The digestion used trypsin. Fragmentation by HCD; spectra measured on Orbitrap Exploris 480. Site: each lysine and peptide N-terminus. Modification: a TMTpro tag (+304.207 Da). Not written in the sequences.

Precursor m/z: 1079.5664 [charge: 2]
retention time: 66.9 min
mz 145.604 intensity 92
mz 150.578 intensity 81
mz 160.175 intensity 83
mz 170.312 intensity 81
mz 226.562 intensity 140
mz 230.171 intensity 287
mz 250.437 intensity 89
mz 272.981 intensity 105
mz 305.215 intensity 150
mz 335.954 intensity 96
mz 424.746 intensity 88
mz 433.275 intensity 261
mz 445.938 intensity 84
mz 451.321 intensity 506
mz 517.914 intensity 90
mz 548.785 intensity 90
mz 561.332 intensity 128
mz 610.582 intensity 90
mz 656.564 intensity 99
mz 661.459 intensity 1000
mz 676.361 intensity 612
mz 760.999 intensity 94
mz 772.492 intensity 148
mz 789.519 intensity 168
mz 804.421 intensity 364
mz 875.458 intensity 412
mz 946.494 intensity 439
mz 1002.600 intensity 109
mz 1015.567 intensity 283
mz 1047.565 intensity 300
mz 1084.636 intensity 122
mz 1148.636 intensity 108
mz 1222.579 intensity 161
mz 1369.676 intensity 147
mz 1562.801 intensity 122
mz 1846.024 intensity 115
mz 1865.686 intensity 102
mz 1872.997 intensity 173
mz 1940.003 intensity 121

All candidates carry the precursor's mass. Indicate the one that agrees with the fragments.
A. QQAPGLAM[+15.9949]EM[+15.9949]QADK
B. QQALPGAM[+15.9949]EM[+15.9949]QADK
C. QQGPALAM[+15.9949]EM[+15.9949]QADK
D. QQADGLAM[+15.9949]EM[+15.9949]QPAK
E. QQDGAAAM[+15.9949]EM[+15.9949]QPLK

E
Matched fragment ions of the b and y series: 3 for A, 3 for B, 3 for C, 4 for D and 10 for E.

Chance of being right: 99%
Peak labels:
y3 661.459
b3 676.361
y1 451.321
b7 946.494
b6 875.458
b5 804.421
precursor-64^2 1047.565
b1 433.275
y4 789.519
b9 1222.579
tag ion 305.215
y4-17 772.492
b2 561.332
y7-64 1148.636